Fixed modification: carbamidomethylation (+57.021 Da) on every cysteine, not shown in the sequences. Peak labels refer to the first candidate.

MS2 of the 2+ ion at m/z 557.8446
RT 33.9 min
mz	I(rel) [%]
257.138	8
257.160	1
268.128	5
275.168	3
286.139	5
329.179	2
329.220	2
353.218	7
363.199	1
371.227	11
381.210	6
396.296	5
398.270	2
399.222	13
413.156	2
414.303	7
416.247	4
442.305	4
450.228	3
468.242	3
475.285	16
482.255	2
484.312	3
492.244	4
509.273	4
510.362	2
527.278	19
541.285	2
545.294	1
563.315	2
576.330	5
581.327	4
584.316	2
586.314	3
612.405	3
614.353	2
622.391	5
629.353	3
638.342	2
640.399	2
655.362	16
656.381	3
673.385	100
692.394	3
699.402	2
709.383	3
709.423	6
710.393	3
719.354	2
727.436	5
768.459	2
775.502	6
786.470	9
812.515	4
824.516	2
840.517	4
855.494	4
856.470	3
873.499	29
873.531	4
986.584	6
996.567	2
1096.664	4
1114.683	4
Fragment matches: {"y2 +QK": 275.168, "y4 +SL": 475.285, "y5 +T": 576.330, "y6 +P": 673.385, "y7 +I": 786.470, "y8 +S": 873.499, "y9 +I": 986.584, "b3 +KIS": 329.220, "b4 +I": 442.305, "b6 +PT": 640.399, "b7 +S": 727.436, "b8 +L": 840.517, "y2-H2O": 257.160, "y3-NH3": 371.227, "y7-H2O": 768.459, "y8-H2O": 855.494, "y8-NH3": 856.470, "b6-H2O": 622.391, "b7-H2O": 709.423, "a4": 414.303, "a6": 612.405, "a8": 812.515, "prec": 1114.683, "int(PTS-H2O)": 268.128, "int(PTS)": 286.139, "int(SLQ)": 329.179, "int(SIPT)": 399.222, "int(PTSLQ)": 527.278}
Candidate sequences:
* KISIPTSLQK [very strong, 99%]
Modified residues: none
Theoretical neutral mass: 1113.6758 Da
Precursor error: -1.0 ppm
Explained intensity: 69%
Bonds covered: 8 of 9
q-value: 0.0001
Measured neutral mass: 1113.675 Da
Order not fixed by the main ion series: Q9-K10

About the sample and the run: Proteins were digested with trypsin. MS instrument: timsTOF Pro.